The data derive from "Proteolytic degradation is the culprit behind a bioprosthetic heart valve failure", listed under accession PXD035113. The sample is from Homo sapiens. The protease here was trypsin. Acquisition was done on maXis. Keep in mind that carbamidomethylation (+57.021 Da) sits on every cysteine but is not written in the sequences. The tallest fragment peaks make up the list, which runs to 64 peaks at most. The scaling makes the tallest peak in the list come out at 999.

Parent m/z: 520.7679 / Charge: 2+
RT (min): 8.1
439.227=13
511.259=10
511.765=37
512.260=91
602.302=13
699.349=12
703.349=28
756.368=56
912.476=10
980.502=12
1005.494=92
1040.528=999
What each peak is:
- y_3, 439.227
- y_5, 699.349
- y_6, 756.368
- y_7, 912.476
- b_5, 602.302
- b_6, 703.349
- p-H2O 2+, 511.765
- p-NH3 2+, 512.260
- p, 1040.528
Peptide call: QRGPYTYR (confident, 99%)
Monoisotopic mass: 1039.5199 Da; Mass error: +1.3 ppm; Share of listed intensity explained: 92%; Residues whose order the peaks leave open: P4-Y5, Y7-R8